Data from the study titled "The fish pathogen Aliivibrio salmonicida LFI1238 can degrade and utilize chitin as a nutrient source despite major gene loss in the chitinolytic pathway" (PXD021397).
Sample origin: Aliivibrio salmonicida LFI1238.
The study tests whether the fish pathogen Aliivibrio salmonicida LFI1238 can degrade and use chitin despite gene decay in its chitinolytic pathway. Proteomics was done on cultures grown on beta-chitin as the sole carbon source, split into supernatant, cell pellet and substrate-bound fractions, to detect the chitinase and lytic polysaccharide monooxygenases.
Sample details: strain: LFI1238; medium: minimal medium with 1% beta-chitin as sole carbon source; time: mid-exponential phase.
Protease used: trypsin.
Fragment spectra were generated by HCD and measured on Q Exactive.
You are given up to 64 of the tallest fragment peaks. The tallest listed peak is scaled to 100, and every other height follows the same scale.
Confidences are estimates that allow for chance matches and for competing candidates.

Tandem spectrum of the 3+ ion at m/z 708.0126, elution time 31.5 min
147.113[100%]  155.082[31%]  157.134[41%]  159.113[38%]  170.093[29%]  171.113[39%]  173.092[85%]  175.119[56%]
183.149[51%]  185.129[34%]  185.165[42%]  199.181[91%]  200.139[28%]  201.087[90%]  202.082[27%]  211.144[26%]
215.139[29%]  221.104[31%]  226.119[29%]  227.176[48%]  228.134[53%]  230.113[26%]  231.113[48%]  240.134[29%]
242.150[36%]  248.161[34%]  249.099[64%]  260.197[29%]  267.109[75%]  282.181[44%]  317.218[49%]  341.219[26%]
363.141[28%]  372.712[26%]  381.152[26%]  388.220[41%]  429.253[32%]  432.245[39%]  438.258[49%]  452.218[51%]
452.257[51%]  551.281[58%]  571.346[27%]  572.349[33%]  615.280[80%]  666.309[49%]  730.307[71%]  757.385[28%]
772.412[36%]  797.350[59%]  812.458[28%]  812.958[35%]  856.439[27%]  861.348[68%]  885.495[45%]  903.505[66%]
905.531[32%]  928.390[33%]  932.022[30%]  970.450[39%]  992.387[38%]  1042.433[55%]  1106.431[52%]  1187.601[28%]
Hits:
- EHNKPIALINMMDYGM(ox)TK (high)
Formula: C91H148N24O28S3; Calculated monoisotopic mass: 2121.0057 Da; Protein's organism: Aliivibrio salmonicida; Residues the ladder does not order: E1-H2, K4-L8, G15-M16
Peak identities:
mz,ion
147.113,y1
248.161,y2
249.099,b2-H2O
267.109,b2
282.181,internal-PIA
341.219,internal-LIN
363.141,b3-H2O
381.152,b3
388.220,y4-CH4SO
452.218,y4
452.257,b8 2+
551.281,y5-CH4SO
615.280,y5
666.309,y6-CH4SO
730.307,y6
772.412,b7-H2O
797.350,y7-CH4SO
861.348,y7
885.495,b8-H2O
903.505,b8
928.390,y8-CH4SO
992.387,y8
1042.433,y9-CH4SO
1106.431,y9